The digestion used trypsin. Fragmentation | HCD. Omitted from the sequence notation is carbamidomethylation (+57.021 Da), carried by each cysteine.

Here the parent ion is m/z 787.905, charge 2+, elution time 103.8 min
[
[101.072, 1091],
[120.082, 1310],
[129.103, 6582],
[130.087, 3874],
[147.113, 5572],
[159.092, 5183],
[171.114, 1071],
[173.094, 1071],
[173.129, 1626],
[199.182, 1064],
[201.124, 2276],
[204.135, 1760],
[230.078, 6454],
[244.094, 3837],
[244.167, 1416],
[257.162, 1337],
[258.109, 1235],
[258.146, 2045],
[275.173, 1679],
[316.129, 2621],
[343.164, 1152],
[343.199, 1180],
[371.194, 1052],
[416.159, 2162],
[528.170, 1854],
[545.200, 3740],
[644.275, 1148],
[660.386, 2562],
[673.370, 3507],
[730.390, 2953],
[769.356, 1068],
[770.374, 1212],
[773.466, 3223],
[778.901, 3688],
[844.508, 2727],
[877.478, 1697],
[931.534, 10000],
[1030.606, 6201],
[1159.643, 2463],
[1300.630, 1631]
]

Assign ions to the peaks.
  931.534 y9
  129.103 y1-18
  230.078 b2
  1030.606 y10
  147.113 y1
  159.092 immonium W
  130.087 y1-17
  545.200 b4
  778.901 parent-18(2+)
  673.370 y12(2+)
  773.466 y7
  730.390 y13(2+)
  844.508 y8
  316.129 int WE
  660.386 y6
  1159.643 y11
  201.124 int LS
  416.159 b3
  258.146 y2-17
  528.170 b4-17
  275.173 y2
  1300.630 b12
  173.129 int LS-28
  257.162 y2-18
  644.275 b5
  101.072 immonium Q

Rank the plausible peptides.
N(+0.98)NWEVSALSRAAQK
Estimated probability: 85%
Alternatives: NN(+0.98)WEVSALSRAAQK - 15%
The doubt is over which residue is modified.